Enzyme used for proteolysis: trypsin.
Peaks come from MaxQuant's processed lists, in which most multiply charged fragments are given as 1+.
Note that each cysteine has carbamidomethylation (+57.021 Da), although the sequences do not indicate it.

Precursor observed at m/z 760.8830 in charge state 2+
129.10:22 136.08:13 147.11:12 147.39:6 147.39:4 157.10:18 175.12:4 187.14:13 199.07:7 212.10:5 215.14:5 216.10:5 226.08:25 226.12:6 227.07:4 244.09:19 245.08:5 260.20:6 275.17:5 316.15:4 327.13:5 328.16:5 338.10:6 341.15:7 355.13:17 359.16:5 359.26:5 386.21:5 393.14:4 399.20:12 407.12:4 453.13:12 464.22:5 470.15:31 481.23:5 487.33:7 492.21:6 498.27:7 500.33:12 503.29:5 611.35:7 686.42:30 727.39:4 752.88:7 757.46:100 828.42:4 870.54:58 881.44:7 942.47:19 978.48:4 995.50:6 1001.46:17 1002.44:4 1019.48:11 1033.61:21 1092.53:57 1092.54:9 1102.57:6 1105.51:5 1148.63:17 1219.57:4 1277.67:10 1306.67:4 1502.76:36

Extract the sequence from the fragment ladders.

Precursor m/z 760.8830 at 2+ works out to 1519.751 Da neutral mass.

y ladder from the C-terminus, baseline water + proton = 19.018:
y1 147.11: +128.09 = K
y2 260.20: +113.09 = L/I
y3 359.26: +99.06 = V
y4 487.33: +128.07 = Q
y6 686.42: +199.09 = a gap, perhaps A + Q
y7 757.46: +71.04 = A
y8 870.54: +113.08 = L/I
y9 1033.61: +163.07 = Y
y10 1148.63: +115.02 = D
y11 1277.67: +129.04 = E
Going from the last y ion to the whole peptide (MH+): 243.09 = a gap, perhaps D + Q, or E + N, or G + W

Partial sequence: {243.09}EDYLA{199.09}QVLK. Any L could be I.

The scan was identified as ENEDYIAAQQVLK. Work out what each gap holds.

EN weighs 243.086, for the gap of 243.09.
AQ weighs 199.096, for the gap of 199.09.
The whole peptide comes to 1519.752 Da, against 1519.751 measured.

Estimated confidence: very high
Labelled peaks: 129.10 [y1-H2O]; 136.08 [imm Y]; 147.11 [y1]; 216.10 [a2]; 226.08 [b2-H2O]; 227.07 [b2-NH3]; 244.09 [b2]; 245.08 [int. ED]; 260.20 [y2]; 328.16 [int. AQQ]; 355.13 [b3-H2O]; 359.26 [y3]; 399.20 [int. AAQQ]; 470.15 [b4-H2O]; 487.33 [y4]; 686.42 [y6]; 757.46 [y7]; 870.54 [y8]; 1033.61 [y9]; 1148.63 [y10]; 1277.67 [y11]